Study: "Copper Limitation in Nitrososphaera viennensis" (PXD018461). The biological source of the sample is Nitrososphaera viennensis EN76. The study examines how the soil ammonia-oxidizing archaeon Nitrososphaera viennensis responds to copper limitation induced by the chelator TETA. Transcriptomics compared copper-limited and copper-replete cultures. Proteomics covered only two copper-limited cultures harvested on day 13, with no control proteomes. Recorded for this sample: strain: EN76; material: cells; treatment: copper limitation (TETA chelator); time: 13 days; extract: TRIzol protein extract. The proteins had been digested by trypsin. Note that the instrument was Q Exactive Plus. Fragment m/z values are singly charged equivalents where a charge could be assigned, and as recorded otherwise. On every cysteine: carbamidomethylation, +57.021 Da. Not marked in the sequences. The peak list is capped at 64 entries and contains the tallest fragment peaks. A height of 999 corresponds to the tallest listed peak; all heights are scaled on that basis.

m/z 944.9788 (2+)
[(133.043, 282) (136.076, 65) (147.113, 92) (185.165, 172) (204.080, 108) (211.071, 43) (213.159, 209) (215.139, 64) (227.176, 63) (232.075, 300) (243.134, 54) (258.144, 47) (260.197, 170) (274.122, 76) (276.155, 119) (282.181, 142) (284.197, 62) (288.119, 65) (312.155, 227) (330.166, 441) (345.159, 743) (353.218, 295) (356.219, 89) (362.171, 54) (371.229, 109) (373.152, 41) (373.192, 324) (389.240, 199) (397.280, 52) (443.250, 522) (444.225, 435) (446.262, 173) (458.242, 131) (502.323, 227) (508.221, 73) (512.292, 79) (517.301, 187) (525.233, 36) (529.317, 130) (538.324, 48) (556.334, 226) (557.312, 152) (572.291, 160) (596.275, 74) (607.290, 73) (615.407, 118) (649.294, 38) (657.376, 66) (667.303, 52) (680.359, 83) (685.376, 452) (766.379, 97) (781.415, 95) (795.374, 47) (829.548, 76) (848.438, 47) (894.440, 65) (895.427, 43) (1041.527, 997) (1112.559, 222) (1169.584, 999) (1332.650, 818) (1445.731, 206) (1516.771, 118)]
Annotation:
mz,ion
147.113,y1 +K
276.155,y2 +E
446.262,y4 +AV
517.301,y5 +A
680.359,y6 +Y
781.415,y7 +T
1041.527,y9 +PY
1112.559,y10 +A
1169.584,y11 +G
1332.650,y12 +Y
1445.731,y13 +L
1516.771,y14 +A
213.159,b2 +VL
373.192,b3 +C
444.225,b4 +A
557.312,b5 +L
848.438,b8 +YGA
258.144,y2-H2O
185.165,a2
529.317,a5
204.080,internal-CA-CO
232.075,internal-CA
274.122,internal-LC
345.159,internal-LCA
362.171,internal-PYT
458.242,internal-LCAL
508.221,internal-CALY
525.233,internal-PYTY
596.275,internal-PYTYA
133.043,immonium C(cam)
136.076,immonium Y
Interpretation: VLCALYGAPYTYAAVEK (99%)
Mods: only the fixed ones | Molecular formula: C88H133N19O25S | Error: -0.5 ppm | Cleavages seen: 13 of 16 | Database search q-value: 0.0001